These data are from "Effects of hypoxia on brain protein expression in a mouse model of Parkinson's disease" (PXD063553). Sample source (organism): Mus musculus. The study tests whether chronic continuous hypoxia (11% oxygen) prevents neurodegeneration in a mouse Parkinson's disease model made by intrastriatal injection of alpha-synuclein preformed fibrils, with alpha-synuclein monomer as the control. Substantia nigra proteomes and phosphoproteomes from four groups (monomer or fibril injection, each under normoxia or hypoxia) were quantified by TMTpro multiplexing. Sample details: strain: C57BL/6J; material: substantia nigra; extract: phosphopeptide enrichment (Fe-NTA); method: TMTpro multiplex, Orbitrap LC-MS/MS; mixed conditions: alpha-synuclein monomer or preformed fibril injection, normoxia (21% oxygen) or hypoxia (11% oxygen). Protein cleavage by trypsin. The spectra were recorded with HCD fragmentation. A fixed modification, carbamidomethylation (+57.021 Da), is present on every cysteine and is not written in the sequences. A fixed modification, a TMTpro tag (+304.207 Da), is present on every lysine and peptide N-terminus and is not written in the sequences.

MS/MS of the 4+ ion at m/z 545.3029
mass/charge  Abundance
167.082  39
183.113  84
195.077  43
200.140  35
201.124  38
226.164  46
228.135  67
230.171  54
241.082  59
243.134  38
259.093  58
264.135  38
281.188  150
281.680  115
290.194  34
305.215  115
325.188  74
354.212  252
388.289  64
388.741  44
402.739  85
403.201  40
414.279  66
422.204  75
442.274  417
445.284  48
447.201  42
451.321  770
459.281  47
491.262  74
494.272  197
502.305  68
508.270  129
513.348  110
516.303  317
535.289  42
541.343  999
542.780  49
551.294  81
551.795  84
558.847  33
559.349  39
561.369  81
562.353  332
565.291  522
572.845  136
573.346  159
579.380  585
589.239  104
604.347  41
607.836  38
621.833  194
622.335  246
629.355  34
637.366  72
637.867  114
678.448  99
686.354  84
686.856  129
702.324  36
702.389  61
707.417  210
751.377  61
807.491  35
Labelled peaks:
* 200.14 = int. LN-CO
* 226.16 = y1²⁺
* 228.14 = int. LN
* 241.08 = int. EE-H2O
* 243.13 = int. LE
* 259.09 = int. EE
* 281.68 = y2-NH3²⁺
* 290.19 = y2²⁺
* 305.22 = whole tag
* 325.19 = int. PLN
* 354.21 = b4-H3PO4²⁺
* 402.74 = b5-H3PO4²⁺
* 403.20 = b4²⁺
* 414.28 = a1
* 442.27 = b1
* 451.32 = y1
* 459.28 = b6-H3PO4²⁺
* 508.27 = b6²⁺
* 513.35 = a2
* 516.30 = b7-H3PO4²⁺
* 541.34 = b2
* 561.37 = y2-H2O
* 562.35 = y2-NH3
* 565.29 = b7²⁺
* 572.85 = b8-H3PO4²⁺
* 573.35 = b8-H3PO4²⁺ iso1
* 579.38 = y2
* 589.24 = int. PS[+79.9663]PLN
* 621.83 = b8²⁺
* 622.34 = b8²⁺ iso1
* 637.37 = b9-H3PO4²⁺
* 678.45 = y3
* 686.35 = b9²⁺
* 686.86 = b9²⁺ iso1
* 702.32 = int. PS[+79.9663]PLNL
* 707.42 = b4-H3PO4
* 807.49 = y4
Proposed peptide: HVPS[+79.9663]PLNLEEVQK
Confidence in the match: firm, 99%
Close rivals: nothing close
Formula: C82[13C]14H159N20[15N]4O30P
Calculated monoisotopic mass: 2177.1743 Da
Precursor error: +3.8 ppm
Explained intensity: 80%
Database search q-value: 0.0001
Protein's organism: Mus musculus
Neutral mass: 2177.182 Da
Order not shown by the fragments: P3-S4, P5-L6